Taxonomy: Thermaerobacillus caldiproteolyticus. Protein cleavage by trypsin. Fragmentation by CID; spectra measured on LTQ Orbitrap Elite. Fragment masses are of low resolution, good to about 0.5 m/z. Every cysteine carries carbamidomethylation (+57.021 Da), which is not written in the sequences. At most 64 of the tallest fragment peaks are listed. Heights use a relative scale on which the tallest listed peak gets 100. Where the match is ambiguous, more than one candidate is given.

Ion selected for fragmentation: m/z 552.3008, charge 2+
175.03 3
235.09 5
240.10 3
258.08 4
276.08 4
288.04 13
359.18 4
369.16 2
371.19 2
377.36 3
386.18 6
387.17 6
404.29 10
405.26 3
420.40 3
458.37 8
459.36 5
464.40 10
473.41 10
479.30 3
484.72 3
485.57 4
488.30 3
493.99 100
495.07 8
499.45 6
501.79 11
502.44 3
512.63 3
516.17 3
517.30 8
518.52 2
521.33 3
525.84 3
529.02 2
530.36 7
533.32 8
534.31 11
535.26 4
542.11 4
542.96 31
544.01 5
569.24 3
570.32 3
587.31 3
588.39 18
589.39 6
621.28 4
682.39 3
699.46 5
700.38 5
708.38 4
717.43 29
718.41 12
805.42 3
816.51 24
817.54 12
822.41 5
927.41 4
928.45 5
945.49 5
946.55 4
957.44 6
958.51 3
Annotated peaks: y2+ +EK (276.08) | y3+ +K (404.29) | y4+ +L (517.30) | y5+ +A (588.39) | y6+ +E (717.43) | y7+ +V (816.51) | y8+ +E (945.49) | y8++ (473.41) | y9++ +G (501.79) | b3+ +TGE (288.04) | b5+ +VE (516.17) | b6+ +A (587.31) | b9+ +LKE (957.44) | y3-H2O+ (386.18) | y6-H2O+ (699.46) | y8-H2O+ (927.41) | y8-NH3+ (928.45) | y8-H2O++ (464.40) | b4-H2O+ (369.16) | b6-H2O+ (569.24) | b7-H2O+ (682.39) | precursor-H2O++ (542.96) | y3+ iso1 (405.26) | y5+ iso1 (589.39) | y6+ iso1 (718.41) | y7+ iso1 (817.54) | y8+ iso1 (946.55) | b9+ iso1 (958.51)
Best candidate: TGEVEALKEK (prob. 99%)
Formula: C47H82N12O18
Explained intensity: 50%
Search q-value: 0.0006
Source protein: Lon protease (lon, A0A7V9Z442)
Position in protein: 246-255
Organism: Thermaerobacillus caldiproteolyticus
Measured neutral mass: 1102.587 Da
Order not fixed by the main ion series: none